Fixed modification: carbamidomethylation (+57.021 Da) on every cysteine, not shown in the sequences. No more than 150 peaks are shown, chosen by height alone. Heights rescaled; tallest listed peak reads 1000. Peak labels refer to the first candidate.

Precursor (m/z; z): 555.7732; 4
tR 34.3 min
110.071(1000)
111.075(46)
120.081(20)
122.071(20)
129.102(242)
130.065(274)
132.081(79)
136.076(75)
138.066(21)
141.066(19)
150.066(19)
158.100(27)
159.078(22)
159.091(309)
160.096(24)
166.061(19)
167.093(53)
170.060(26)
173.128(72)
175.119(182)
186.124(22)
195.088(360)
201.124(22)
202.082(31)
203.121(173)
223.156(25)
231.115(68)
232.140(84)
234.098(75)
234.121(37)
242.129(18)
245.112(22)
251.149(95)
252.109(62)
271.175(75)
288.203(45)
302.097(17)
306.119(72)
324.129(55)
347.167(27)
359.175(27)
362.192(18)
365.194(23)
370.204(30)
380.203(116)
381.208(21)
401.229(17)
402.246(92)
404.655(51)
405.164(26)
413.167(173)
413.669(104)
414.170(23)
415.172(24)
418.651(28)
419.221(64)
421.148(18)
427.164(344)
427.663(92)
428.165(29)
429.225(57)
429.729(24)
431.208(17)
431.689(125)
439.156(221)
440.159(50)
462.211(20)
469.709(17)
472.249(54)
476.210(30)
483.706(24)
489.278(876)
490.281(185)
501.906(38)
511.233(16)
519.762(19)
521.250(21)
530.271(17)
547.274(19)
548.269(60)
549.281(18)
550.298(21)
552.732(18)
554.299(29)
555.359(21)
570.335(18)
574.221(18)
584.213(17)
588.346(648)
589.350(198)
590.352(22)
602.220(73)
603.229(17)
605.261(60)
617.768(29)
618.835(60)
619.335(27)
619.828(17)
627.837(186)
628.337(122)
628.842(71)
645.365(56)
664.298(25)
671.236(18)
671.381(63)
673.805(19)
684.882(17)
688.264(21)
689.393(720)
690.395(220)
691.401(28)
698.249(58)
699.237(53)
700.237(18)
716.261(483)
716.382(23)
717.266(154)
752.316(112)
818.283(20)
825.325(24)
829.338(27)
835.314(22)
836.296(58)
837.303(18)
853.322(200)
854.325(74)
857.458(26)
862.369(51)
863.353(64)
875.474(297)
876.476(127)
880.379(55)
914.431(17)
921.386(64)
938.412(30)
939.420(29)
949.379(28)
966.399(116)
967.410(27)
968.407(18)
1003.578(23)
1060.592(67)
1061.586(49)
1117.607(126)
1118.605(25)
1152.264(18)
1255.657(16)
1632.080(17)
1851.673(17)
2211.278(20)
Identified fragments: 175.119 [y1 +R], 288.203 [y2 +L], 402.246 [y3 +N], 489.278 [y4 +S], 588.346 [y5 +V], 689.393 [y6 +T], 875.474 [y7 +W], 1060.592 [y9 +GK], 1117.607 [y10 +G], 627.837 [y11++ +H], 195.088 [b2 +HG], 324.129 [b3 +E], 439.156 [b4 +D], 602.220 [b5 +Y], 716.261 [b6 +N], 853.322 [b7 +H], 427.164 [b7++], 966.399 [b8 +I], 483.706 [b8++], 511.233 [b13+++], 271.175 [y2-NH3], 472.249 [y4-NH3], 570.335 [y5-H2O], 671.381 [y6-H2O], 857.458 [y7-H2O], 550.298 [y10-H2O++], 618.835 [y11-H2O++], 306.119 [b3-H2O], 421.148 [b4-H2O], 584.213 [b5-H2O], 698.249 [b6-H2O], 699.237 [b6-NH3], 835.314 [b7-H2O], 836.296 [b7-NH3], 418.651 [b7-NH3++], 949.379 [b8-NH3], 664.298 [b12-H2O++], 167.093 [a2], 574.221 [a5], 688.264 [a6], 825.325 [a7], 938.412 [a8], 173.128 [internal TV-CO], 186.124 [internal GK], 201.124 [internal TV], 202.082 [internal SN], 223.156 [internal HI-CO], 251.149 [internal HI], 252.109 [internal NH], 302.097 [internal GED], 365.194 [internal NHI], 380.203 [internal HGGK], 415.172 [internal YNH], 429.225 [internal GGKW], 110.071 [imm H], 136.076 [imm Y], 159.091 [imm W], 111.075 [imm H isotope], 160.096 [imm W isotope], 381.208 [internal HGGK isotope], 427.663 [b7++ isotope], 428.165 [b7++ 2nd isotope], 440.159 [b4 isotope], 490.281 [y4 isotope], 589.350 [y5 isotope], 590.352 [y5 2nd isotope], 603.229 [b5 isotope], 619.335 [y11-H2O++ isotope], 628.337 [y11++ isotope], 628.842 [y11++ 2nd isotope], 690.395 [y6 isotope], 691.401 [y6 2nd isotope], 700.237 [b6-NH3 isotope], 717.266 [b6 isotope], 837.303 [b7-NH3 isotope], 854.325 [b7 isotope], 876.476 [y7 isotope], 939.420 [a8 isotope], 967.410 [b8 isotope], 968.407 [b8 2nd isotope], 1061.586 [y9 isotope], 1118.605 [y10 isotope]
Peptide candidates:
1. HGEDYNHIHGGKWTVSNLR (0.99)
Source protein: Polyglutamylase complex subunit TTLL1 (TTLL1, O95922)
Location: 248-266
Neutral mass: 2219.064 Da
Residues whose order the peaks leave open: H1-G2, G11-K12

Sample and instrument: Origin (species): Homo sapiens. Proteolysis was carried out with trypsin. Fragmentation type: HCD.